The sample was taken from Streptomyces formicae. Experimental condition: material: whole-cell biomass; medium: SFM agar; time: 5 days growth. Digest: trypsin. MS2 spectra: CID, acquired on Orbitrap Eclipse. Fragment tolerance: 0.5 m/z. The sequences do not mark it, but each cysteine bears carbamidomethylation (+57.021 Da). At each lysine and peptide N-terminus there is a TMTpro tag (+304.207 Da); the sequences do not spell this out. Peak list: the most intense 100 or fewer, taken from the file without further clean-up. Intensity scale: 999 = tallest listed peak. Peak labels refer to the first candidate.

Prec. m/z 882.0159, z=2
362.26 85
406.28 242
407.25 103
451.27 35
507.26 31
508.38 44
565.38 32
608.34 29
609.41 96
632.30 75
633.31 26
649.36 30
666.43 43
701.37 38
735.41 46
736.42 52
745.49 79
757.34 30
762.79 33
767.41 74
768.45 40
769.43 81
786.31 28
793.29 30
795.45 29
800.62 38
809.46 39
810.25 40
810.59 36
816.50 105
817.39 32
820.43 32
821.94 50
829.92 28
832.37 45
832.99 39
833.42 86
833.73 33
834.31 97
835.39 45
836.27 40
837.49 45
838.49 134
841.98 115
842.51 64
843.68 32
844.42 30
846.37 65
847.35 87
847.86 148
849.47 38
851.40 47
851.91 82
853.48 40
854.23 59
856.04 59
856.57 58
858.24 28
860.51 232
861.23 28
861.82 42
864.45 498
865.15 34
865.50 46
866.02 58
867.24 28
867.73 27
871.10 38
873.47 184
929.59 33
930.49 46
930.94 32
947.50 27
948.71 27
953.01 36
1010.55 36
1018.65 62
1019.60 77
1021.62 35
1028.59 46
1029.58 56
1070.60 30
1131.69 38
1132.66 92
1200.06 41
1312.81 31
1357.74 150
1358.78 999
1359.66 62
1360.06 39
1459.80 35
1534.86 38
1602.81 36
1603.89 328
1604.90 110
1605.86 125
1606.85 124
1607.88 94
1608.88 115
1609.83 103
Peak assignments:
735.41  y7
834.31  y8
947.50  y9
1018.65  y10
1131.69  y11
1357.74  y13
406.28  b1
632.30  b3
745.49  b4
816.50  b5
1028.59  b7
930.49  y9-NH3
1010.55  b7-H2O
633.31  b3 isotope
835.39  y8 isotope
Leading candidate: TPEIAIVSTLTGTR
Estimated confidence: high, 90%
Modified residues: only the fixed ones
Molecular formula: C71[13C]7H136N18[15N]2O25
Monoisotopic mass: 1762.0161 Da
Error: +0.6 ppm
Organism: Streptomyces formicae
Precursor neutral mass: 1762.017 Da
Residues the ladder does not order: P2-E3, S8-R14